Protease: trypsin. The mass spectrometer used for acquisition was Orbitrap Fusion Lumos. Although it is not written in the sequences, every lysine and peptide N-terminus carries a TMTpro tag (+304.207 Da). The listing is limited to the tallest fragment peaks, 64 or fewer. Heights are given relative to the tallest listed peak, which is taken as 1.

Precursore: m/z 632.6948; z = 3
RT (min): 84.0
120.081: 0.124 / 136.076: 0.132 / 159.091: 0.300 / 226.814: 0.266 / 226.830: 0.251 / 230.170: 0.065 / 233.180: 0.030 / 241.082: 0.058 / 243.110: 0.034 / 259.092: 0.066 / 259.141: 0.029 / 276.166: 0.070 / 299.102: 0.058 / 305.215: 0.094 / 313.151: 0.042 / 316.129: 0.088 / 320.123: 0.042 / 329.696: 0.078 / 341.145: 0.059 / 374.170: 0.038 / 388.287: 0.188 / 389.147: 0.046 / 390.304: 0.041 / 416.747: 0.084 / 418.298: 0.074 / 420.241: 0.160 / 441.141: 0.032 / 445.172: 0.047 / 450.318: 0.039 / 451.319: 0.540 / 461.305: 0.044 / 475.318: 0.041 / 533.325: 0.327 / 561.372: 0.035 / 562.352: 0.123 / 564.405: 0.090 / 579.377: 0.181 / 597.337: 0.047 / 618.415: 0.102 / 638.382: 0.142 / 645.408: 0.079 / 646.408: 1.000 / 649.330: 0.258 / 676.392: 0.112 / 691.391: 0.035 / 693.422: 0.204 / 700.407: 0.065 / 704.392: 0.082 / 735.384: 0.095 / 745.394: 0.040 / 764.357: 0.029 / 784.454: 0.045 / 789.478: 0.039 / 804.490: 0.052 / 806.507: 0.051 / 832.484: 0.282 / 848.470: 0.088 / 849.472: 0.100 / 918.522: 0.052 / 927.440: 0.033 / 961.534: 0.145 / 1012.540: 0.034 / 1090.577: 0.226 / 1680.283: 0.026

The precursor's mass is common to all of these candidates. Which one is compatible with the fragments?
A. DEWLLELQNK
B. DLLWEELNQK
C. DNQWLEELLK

The answer is B.

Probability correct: 0.99
Fragment annotation: Imm-W at 159.091; EE-18 internal at 241.082; NQ internal at 243.110; EE internal at 259.092; cleaved tag at 305.215; WE internal at 316.129; b(1) at 420.241; WEE internal at 445.172; y(1) at 451.319; b(2) at 533.325; y(2)-17 at 562.352; y(2) at 579.377; a(3) at 618.415; b(3) at 646.408; y(3)-17 at 676.392; y(3) at 693.422; y(4)-17 at 789.478; a(4) at 804.490; y(4) at 806.507; b(4) at 832.484; y(5)-17 at 918.522; b(5) at 961.534; b(6) at 1090.577